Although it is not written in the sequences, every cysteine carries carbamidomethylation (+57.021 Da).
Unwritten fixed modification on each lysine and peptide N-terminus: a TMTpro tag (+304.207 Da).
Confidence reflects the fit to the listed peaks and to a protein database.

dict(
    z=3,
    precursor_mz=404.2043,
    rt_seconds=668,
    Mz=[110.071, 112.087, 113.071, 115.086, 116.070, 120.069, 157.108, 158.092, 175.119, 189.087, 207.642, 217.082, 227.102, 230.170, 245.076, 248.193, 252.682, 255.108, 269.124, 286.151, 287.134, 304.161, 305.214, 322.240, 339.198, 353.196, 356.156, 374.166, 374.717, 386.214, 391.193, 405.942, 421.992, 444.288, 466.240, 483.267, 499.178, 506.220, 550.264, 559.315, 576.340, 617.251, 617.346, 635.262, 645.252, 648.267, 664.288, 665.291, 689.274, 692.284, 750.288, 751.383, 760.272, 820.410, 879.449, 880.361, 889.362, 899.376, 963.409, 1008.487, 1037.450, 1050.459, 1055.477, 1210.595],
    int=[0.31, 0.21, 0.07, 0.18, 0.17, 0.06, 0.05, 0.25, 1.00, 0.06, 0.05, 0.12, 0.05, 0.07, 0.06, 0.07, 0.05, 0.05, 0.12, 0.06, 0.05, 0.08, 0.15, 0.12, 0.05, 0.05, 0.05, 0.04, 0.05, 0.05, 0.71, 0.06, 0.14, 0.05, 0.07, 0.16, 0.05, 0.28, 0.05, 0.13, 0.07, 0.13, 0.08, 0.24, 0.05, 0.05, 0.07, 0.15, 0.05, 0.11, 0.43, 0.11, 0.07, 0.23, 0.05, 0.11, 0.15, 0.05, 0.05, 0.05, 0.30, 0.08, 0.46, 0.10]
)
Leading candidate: RDEDSER
Conf.: 99%
Monoisotopic mass: 1209.5910 Da; Error: +0.0 ppm; Cleavages seen: 6 of 6; Observed mass: 1209.591 Da; Residues whose order the peaks leave open: none
Peak identities: 175.12 y1+, 304.16 y2+, 391.19 y3+, 506.22 y4+, 635.26 y5+, 750.29 y6+, 576.34 b2+, 353.20 b3++, 820.41 b4+, 157.11 y1-H2O+, 158.09 y1-NH3+, 286.15 y2-H2O+, 287.13 y2-NH3+, 374.17 y3-NH3+, 617.25 y5-H2O+, 559.32 b2-NH3+, 1210.60 p+, 189.09 SE-CO internal, 217.08 SE internal, 245.08 DE internal, 112.09 immonium R-NH3, 305.21 whole tag

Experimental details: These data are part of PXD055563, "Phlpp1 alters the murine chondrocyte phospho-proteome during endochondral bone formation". The origin of the sample is Mus musculus. Proteins were subjected to digestion with trypsin. Instrument used: Orbitrap Fusion Lumos.